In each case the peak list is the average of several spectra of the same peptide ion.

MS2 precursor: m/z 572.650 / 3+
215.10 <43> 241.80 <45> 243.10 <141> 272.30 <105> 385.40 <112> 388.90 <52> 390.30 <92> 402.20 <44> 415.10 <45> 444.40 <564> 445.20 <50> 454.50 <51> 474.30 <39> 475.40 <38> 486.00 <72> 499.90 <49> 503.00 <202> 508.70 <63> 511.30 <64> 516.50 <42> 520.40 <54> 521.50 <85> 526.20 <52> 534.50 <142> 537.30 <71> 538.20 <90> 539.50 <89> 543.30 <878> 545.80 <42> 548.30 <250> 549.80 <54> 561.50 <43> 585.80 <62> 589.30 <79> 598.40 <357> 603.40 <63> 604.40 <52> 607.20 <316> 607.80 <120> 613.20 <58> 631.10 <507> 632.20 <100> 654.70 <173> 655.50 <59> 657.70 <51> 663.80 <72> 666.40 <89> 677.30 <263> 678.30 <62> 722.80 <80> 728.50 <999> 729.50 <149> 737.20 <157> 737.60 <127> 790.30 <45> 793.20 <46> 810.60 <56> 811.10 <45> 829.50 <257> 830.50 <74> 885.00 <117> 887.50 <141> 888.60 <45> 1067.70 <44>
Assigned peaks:
- 272.30: y2
- 385.40: y3
- 548.30: y4
- 677.30: y5
- 790.30: y6
- 887.50: y7
- 444.40: y7^2
- 543.30: y9^2
- 607.20: y11^2
- 663.80: y12^2
- 737.20: y13^2
- 243.10: b2
- 390.30: b3
- 631.10: b6
- 728.50: b7
- 829.50: b8
- 520.40: b10^2
- 666.40: b12^2
- 722.80: b13^2
- 534.50: y9-H2O^2
- 598.40: y11-H2O^2
- 215.10: a2
- 632.20: b6 13C
- 678.30: y5 13C
- 729.50: b7 13C
- 830.50: b8 13C
- 888.60: y7 13C
Ranking:
1. LEFIGAPTPLEYLPR (prob. 0.99)
Modified residues: none
Chemical formula: C82H126N18O22
Bonds covered: 11 of 14
From protein: D-cysteine desulfhydrase (dcyD, P76316)
Residues: 12-26
Stretches of unproven order: L1-E2, G5-A6, P14-R15

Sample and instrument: In terms of species, the sample is from Escherichia coli. These are CID spectra. Fragment masses are of low resolution, good to about 0.5 m/z.